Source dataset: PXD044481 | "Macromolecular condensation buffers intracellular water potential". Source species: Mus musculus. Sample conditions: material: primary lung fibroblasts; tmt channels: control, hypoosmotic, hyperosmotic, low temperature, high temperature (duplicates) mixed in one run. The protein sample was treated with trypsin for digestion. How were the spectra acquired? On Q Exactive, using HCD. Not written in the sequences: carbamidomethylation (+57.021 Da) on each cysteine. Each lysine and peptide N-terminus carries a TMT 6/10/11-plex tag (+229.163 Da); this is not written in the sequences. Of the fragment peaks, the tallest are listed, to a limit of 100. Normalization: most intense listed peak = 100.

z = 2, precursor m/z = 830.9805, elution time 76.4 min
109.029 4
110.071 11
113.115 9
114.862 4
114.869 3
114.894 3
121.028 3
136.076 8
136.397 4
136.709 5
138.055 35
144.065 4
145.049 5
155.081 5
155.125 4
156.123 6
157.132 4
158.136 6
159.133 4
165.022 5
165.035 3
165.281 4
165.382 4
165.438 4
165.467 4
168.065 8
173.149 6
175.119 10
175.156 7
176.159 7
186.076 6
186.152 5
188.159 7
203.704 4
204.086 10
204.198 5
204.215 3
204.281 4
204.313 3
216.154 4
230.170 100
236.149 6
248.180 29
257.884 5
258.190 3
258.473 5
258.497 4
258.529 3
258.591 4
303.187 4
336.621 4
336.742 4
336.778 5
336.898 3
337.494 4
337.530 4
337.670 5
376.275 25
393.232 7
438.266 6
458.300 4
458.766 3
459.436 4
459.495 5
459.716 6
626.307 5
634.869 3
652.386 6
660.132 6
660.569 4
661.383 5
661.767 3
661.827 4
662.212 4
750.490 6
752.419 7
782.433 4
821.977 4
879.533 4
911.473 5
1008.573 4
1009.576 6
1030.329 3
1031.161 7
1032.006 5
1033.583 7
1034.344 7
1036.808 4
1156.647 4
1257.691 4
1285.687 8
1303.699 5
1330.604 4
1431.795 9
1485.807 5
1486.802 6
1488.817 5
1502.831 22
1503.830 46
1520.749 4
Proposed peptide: YKENYEK
ID confidence: 0.90
PTMs: only the fixed ones
Elemental formula: C68[13C]12H124N13[15N]3O21
Calculated mass: 1659.9441 Da
Intensity explained: 25%
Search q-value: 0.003
Protein match: Nebulin (Neb, A0A571BF58)
Precursor neutral mass: 1659.946 Da
Ion assignments: 230.17 [intact tag]; 376.28 [y1]; 1285.69 [b6]; 136.08 [immonium Y]; 393.23 [b1]; 750.49 [b2]; 911.47 [y5]; 782.43 [y4]; 821.98 [prec-H2O^2]; 1257.69 [a6]; 879.53 [b3]; 1156.65 [b5]; 634.87 [y6^2]